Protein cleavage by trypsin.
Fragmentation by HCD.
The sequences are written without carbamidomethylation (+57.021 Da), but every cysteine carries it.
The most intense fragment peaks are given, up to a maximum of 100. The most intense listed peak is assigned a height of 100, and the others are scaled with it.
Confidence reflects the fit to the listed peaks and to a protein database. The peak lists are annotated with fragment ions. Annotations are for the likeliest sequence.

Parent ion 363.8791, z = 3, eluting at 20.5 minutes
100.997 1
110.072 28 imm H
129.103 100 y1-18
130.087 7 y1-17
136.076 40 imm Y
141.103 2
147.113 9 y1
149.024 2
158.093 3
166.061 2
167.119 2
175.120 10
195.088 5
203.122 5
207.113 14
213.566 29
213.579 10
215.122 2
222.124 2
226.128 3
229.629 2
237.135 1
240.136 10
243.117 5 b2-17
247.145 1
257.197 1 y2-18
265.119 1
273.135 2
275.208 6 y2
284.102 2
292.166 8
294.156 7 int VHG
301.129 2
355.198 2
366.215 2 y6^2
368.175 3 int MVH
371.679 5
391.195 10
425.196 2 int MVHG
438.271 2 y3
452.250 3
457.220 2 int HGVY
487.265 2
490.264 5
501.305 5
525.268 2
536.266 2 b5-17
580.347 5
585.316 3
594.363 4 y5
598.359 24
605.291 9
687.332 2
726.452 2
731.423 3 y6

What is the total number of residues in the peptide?
9 residues.

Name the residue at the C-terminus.
K = lysine.

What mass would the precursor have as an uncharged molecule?
1088.615 Da, which is the difference m/z − 1.00728 multiplied by 3.

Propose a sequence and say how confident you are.
KMVHGVYKK
How sure: 0.99

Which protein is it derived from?
NADH dehydrogenase [ubiquinone] 1 beta subcomplex subunit 6 (NDUFB6, O95139, Homo sapiens), residues 59 to 67.